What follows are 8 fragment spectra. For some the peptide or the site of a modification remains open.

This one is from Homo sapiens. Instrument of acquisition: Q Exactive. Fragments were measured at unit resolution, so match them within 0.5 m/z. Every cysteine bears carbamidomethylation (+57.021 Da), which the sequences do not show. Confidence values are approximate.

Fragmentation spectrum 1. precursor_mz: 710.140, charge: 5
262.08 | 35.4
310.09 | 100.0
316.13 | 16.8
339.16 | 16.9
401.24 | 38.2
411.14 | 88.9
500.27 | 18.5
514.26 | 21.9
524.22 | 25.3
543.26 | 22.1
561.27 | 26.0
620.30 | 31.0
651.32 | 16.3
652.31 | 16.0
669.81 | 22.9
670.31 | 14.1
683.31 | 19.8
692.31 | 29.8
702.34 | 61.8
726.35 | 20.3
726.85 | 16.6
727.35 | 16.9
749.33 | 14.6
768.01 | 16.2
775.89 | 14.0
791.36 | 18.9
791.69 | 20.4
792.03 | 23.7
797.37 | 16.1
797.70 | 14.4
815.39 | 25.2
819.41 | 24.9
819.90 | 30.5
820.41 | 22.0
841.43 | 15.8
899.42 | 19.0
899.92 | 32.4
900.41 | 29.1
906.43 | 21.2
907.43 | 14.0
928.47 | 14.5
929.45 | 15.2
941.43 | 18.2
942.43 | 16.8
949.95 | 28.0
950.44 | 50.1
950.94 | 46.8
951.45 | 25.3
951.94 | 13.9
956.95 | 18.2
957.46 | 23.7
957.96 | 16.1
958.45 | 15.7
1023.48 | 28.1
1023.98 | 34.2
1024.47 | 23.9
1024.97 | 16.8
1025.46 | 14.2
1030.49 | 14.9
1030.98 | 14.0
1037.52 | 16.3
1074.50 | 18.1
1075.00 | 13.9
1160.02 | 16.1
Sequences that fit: not identified

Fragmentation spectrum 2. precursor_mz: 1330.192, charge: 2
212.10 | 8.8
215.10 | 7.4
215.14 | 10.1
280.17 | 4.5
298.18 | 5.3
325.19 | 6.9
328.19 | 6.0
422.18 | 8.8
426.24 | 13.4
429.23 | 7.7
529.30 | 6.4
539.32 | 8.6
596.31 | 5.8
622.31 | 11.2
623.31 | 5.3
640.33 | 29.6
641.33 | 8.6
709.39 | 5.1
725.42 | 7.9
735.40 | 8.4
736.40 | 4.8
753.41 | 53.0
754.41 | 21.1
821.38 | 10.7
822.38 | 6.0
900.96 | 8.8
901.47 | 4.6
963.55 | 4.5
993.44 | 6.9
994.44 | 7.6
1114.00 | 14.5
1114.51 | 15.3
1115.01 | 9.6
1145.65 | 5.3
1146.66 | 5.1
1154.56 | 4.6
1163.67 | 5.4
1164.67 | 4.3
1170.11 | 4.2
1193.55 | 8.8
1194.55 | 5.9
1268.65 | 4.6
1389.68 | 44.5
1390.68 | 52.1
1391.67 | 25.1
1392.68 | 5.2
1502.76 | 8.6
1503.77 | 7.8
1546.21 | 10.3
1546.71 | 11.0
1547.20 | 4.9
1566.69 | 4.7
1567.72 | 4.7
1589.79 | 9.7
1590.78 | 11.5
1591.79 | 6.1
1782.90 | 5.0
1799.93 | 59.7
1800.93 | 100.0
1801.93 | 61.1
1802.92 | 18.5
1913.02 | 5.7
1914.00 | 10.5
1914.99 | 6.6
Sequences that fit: not identified

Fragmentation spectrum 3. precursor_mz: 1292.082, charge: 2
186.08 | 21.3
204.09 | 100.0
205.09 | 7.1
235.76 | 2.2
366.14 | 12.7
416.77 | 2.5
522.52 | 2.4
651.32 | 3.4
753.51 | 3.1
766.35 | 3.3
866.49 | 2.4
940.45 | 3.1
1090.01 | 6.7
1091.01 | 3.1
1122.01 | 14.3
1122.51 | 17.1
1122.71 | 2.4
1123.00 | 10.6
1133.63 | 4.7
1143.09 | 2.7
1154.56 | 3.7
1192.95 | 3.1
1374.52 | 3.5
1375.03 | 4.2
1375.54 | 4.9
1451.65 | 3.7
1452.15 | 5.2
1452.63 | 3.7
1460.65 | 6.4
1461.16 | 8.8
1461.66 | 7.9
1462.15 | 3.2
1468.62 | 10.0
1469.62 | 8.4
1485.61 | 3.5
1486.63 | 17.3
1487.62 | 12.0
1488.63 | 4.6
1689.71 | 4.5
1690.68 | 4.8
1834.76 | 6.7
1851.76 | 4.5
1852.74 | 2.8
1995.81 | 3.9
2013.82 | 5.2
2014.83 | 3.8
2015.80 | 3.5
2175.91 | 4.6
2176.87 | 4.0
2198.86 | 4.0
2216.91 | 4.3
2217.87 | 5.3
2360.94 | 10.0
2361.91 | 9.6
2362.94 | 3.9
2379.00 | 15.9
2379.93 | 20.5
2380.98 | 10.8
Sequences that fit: no peptide assigned

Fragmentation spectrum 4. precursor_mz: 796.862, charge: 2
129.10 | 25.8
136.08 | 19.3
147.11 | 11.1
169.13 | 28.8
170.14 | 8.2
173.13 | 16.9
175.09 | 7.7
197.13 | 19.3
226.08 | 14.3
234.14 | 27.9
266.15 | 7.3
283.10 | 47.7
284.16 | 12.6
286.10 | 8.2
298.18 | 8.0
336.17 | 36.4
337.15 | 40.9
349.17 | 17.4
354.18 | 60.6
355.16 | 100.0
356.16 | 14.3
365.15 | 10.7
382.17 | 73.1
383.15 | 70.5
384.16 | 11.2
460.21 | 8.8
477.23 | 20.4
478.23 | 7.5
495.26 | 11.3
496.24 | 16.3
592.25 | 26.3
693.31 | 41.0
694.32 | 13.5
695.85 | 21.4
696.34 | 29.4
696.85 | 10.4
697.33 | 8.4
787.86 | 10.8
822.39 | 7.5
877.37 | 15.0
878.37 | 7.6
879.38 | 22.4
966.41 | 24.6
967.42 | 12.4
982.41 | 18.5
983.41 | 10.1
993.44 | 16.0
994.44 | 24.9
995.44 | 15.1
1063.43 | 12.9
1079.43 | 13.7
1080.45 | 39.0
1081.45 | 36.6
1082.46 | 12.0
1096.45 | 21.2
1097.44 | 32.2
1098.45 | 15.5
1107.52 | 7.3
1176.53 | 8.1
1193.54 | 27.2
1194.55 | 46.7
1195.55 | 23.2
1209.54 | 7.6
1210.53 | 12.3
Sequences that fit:
#1 [+42.0106]-LARIY[+79.9663]GTIDS[+79.9663]PGK: fair
#2 [+42.0106]-LARIYGT[+79.9663]IDS[+79.9663]PGK: speculative
Peaks accounted for, taking the likeliest candidate:
m/z 129.10: y1-H2O
m/z 147.11: y1
m/z 283.10: y3-H2O
m/z 355.16: a3
m/z 365.15: b3-H2O
m/z 496.24: b4
m/z 696.34: y6
m/z 787.86: parent-H2O++
m/z 879.38: b7-H2O
m/z 993.44: b8-NH3
m/z 1079.43: y9-H2O
m/z 1097.44: y9
m/z 1098.45: y9 iso1
m/z 1107.52: b9-H2O
m/z 1194.55: b10-H3PO4
m/z 1195.55: b10-H3PO4 iso1
m/z 1210.53: y10

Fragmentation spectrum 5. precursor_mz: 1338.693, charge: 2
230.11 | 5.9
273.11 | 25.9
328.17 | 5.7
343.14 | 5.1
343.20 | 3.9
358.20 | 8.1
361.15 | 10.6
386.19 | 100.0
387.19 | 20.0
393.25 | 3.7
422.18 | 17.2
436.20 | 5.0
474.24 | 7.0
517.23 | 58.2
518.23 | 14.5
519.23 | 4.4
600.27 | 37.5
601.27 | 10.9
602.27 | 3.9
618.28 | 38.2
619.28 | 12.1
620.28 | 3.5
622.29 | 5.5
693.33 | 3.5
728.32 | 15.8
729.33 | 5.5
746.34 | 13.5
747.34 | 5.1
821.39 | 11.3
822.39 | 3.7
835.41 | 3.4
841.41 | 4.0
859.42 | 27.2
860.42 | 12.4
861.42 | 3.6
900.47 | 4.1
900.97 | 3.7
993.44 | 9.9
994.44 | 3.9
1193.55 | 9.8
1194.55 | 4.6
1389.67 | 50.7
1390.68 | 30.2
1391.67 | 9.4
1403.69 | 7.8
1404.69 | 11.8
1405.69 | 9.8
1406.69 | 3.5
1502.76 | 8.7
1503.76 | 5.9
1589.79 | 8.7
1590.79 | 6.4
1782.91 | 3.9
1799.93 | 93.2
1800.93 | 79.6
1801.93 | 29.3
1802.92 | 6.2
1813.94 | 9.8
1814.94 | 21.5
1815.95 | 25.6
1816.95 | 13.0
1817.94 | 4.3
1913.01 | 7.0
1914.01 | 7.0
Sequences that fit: no peptide assigned

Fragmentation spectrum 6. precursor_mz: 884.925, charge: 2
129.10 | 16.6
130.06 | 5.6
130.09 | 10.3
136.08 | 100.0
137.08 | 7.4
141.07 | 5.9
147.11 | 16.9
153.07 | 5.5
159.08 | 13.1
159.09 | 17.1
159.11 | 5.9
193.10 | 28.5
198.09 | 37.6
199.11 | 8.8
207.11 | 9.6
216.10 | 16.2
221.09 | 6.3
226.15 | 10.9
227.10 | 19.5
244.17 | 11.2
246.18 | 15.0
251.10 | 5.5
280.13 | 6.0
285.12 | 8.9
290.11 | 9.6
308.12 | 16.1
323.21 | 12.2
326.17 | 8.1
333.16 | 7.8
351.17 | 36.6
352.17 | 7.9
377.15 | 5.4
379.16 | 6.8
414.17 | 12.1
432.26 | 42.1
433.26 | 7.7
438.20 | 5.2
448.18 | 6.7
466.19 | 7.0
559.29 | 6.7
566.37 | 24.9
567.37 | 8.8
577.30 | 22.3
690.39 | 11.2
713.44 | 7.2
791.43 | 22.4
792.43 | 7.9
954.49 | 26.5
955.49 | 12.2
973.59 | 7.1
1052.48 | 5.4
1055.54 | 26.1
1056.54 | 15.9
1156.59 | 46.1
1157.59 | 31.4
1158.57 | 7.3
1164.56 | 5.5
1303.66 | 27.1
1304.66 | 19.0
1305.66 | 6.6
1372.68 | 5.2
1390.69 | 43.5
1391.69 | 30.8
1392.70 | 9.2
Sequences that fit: none found

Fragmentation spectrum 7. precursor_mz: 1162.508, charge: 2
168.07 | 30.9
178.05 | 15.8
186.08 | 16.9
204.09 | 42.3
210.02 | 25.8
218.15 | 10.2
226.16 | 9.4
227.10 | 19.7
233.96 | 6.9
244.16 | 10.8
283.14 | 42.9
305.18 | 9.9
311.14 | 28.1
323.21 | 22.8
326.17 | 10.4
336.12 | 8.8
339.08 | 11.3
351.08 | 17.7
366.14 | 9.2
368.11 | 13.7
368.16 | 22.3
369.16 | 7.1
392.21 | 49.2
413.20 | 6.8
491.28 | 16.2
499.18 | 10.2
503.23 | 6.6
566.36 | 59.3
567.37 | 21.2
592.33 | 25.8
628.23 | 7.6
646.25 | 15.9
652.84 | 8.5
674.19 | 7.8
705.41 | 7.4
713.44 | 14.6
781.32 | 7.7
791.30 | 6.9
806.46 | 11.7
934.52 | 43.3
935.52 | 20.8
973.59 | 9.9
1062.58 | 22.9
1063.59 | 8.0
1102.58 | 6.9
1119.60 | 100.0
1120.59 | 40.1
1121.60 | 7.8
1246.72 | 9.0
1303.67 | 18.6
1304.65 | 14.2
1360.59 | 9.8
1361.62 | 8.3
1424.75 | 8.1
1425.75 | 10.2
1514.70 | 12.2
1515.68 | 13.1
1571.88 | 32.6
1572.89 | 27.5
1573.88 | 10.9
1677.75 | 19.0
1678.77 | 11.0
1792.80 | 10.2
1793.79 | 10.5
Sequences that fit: unassigned

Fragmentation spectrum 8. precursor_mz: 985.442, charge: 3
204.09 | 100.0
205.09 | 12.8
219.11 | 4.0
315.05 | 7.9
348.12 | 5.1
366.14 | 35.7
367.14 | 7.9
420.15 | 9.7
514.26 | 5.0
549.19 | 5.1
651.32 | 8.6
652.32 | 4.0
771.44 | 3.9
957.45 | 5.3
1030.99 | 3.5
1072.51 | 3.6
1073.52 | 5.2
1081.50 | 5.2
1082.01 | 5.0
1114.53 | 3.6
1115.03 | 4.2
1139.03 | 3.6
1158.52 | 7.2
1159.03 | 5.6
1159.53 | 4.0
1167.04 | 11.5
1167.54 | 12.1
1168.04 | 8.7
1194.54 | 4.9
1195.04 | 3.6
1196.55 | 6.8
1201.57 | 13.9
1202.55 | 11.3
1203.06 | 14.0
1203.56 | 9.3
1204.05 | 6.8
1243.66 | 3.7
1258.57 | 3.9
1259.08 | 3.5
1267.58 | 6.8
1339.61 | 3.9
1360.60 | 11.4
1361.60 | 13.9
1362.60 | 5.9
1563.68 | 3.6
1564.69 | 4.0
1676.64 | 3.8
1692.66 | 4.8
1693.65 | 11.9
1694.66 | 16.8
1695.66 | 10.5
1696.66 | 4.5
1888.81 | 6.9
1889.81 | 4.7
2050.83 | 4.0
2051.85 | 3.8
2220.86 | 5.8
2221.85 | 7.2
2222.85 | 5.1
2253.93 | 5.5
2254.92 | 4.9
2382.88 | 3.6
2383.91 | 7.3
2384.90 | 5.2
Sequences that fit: no peptide assigned